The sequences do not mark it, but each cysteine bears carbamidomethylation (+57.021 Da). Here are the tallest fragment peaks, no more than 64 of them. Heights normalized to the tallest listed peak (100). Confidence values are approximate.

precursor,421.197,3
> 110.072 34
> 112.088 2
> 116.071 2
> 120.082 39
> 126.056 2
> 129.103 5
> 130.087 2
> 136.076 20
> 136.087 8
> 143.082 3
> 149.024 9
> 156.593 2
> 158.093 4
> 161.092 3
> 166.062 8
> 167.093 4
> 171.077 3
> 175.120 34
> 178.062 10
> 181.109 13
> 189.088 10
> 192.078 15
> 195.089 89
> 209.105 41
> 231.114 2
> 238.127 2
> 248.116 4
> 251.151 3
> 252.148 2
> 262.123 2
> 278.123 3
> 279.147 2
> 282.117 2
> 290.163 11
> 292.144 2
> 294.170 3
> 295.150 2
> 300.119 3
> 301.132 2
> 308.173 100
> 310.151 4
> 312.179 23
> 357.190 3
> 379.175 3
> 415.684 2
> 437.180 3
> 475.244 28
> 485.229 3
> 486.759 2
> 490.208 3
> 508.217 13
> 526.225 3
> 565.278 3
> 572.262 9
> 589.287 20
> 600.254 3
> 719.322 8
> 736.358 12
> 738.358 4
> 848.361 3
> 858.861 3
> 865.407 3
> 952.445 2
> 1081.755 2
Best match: AHTSEFNYHR
Match confidence: 99%
Lower-ranked matches: nothing close
Calculated monoisotopic mass: 1260.5636 Da
Share of listed intensity explained: 51%
Protein: Zinc finger and BTB domain-containing protein 39 (ZBTB39, O15060)
Protein positions: 615-624
Organism: Homo sapiens
Neutral mass: 1260.569 Da
Order taken from the database: A1-H2
Interpreted peaks:
b2: 209.105
immonium F: 120.082
y1: 175.120
immonium H: 110.072
y3: 475.244
y2: 312.179
y4: 589.287
immonium Y: 136.076
a2: 181.109
b5-H2O: 508.217
y5: 736.358
int. TS: 189.088
y4-NH3: 572.262
y5-NH3: 719.322
b3: 310.151
y1-NH3: 158.093
b5: 526.225
y6: 865.407
b4-H2O: 379.175
int. TS-CO: 161.092
int. TS-H2O: 171.077
y2-H2O: 294.170
y4++: 295.150
int. YH: 301.132
y3++: 238.127
y2++: 156.593
b3-H2O: 292.144
immonium R-NH3: 112.088

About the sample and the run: The sample is from Homo sapiens. The peptide ions were fragmented by HCD.